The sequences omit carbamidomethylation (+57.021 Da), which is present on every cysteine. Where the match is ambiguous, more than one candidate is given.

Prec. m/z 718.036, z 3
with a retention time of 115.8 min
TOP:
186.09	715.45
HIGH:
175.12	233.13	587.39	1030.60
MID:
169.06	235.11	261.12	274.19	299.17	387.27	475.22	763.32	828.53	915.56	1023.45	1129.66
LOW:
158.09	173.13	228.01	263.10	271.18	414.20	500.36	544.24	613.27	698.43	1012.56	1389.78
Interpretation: ANIDFSDPYVDSLQSLLVR - 75% / ANLDFSDPYVDSLQSLLVR - 25%
Matched peaks for the leading candidate: a2 158.09 | b2-NH3 169.06 | y1 175.12 | b2 186.09 | internal PY-CO 233.13 | internal FS 235.11 | internal PY 261.12 | internal DF 263.10 | a3 271.18 | y2 274.19 | b3 299.17 | y3 387.27 | b4 414.20 | internal DPYV 475.22 | y4 500.36 | b5-NH3 544.24 | y5 587.39 | y6-NH3 698.43 | y6 715.45 | b7 763.32 | y7 828.53 | y8 915.56 | y9-H2O 1012.56 | b9 1023.45 | y9 1030.60 | y10 1129.66 | y12 1389.78

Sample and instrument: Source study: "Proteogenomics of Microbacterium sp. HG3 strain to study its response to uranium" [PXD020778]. Derived from Microbacterium sp. Sample conditions: strain: HG3. The digestion used trypsin. These spectra were measured on Q Exactive HF.